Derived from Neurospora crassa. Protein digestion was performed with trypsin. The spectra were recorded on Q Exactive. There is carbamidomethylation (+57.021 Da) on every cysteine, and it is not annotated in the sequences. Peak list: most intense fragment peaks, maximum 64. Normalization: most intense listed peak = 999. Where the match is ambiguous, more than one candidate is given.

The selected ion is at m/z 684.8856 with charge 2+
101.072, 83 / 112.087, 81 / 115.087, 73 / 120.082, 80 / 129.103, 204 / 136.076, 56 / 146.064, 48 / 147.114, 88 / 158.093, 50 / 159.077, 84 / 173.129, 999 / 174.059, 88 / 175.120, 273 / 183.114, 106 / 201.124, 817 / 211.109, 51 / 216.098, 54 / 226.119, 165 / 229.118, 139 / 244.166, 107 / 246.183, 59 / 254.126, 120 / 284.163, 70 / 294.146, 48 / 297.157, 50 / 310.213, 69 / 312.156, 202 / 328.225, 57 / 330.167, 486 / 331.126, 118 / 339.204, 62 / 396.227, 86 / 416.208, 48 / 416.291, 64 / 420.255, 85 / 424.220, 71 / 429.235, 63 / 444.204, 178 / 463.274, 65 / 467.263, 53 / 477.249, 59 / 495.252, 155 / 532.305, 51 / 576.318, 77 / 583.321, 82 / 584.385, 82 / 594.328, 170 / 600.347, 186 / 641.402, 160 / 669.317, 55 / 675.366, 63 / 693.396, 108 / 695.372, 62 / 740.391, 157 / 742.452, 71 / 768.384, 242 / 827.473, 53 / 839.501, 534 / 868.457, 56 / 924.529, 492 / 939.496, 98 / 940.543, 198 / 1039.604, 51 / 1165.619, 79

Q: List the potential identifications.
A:
1) TVEVTPTGPAAVVK 0.90

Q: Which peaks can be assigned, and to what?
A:
173.129: a2
201.124: b2
839.501: y9
330.167: b3
129.103: y1-H2O
312.156: b3-H2O
940.543: y10
226.119: internal-GPA
641.402: y7
229.118: internal-VE
183.114: b2-H2O
147.114: y1
420.255: y9²⁺
159.077: internal-TG
584.385: y6
576.318: y12-NH3²⁺
424.220: internal-PTGPA
742.452: y8
416.291: y4
429.235: b4
339.204: internal-PAAV
246.183: y2
328.225: y3-NH3
211.109: internal-VE-H2O
1039.604: y11
297.157: internal-GPAA

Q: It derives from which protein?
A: NADH:ubiquinone oxidoreductase 18.4kD subunit (nuo18.4, Q7RWU3), residues 43 to 56.

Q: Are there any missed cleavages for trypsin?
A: There are none.

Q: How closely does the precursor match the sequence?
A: Theory gives m/z 684.8903; the error is then -6.9 ppm.